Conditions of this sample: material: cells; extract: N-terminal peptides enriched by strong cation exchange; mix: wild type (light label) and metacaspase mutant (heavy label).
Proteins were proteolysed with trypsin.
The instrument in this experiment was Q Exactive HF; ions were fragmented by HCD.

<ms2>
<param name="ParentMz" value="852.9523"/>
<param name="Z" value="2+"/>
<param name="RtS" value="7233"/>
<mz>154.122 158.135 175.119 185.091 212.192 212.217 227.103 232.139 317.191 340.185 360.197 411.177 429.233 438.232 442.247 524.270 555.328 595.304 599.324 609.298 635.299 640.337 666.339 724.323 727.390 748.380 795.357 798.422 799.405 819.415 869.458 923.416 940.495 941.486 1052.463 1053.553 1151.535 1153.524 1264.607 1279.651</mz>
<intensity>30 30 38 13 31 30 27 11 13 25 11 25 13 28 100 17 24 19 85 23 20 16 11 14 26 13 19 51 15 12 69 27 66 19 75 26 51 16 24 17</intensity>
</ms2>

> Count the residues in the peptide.
Length: 18 residues.

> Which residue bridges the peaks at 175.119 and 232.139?
Observed 57.020, residue mass 57.021, matched to glycine (G).

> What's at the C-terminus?
Arginine, written R.

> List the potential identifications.
* QLPSPELAAAQPAAGAGR (almost certain)

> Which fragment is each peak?
175.119	y1
232.139	y2
340.185	PEL internal
360.197	y4
524.270	PSPEL internal
595.304	PSPELA internal
599.324	y7
635.299	b6-NH3
640.337	y14++
727.390	y8
748.380	b7-NH3
798.422	y9
819.415	b8-NH3
869.458	y10
940.495	y11
1279.651	y14

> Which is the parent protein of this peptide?
Uncharacterized protein (CHLRE_06g278237v5, A0A2K3DP91), residues 1089 to 1106.

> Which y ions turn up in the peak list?
y1, y2, y4, y7, y8, y9, y10, y11 and y14.

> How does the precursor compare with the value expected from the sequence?
Calculated m/z: 852.9550; error: -3.2 ppm.